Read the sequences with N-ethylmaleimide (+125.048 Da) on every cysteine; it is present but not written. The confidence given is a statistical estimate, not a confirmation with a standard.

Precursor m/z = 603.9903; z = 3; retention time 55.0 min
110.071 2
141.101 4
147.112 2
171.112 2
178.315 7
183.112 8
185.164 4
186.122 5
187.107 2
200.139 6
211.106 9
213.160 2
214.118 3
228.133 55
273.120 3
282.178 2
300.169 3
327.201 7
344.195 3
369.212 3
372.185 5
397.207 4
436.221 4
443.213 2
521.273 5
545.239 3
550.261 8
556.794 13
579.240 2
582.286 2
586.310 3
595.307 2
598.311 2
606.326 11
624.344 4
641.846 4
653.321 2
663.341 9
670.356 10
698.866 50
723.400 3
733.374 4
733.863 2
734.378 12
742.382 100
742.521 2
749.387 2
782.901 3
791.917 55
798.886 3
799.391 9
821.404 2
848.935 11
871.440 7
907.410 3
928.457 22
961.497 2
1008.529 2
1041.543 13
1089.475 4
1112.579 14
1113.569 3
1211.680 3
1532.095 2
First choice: LNVSGGAVALGHALGSSGSR (confidence 99%)
Modified residues: none | Formula: C75H128N26O26 | Precursor error: -0.1 ppm | Intensity explained: 81% | Bond coverage: 14 of 19 | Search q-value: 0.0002 | Order not fixed by the main ion series: G15-R20
Peak identities:
mz,ion
110.071,H immonium
171.112,internal AV
186.122,internal NV-CO
187.107,internal VS
200.139,a2
211.106,b2-NH3
214.118,internal NV
228.133,b2
273.120,internal SGGA
327.201,b3
397.207,b4-NH3
436.221,y9++
521.273,y11++
550.261,y6
556.794,y12++
582.286,b7-NH3
598.311,precursor-NH3+++
606.326,y13++
641.846,y14++
663.341,y7
670.356,y15++
698.866,y16++
733.374,y17-H2O++
733.863,y17-NH3++
734.378,y8
742.382,y17++
791.917,y18++
848.935,y19++
871.440,y9
928.457,y10
1041.543,y11
1112.579,y12

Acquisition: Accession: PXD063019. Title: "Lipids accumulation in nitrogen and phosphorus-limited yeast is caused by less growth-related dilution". The study covers Yarrowia lipolytica and Rhodotorula toruloides. Recorded for this sample: strain: IFO0880; material: cells; method: label-free data-dependent acquisition, Orbitrap Fusion Lumos. The proteins had been digested by trypsin. Peptides were fragmented with HCD.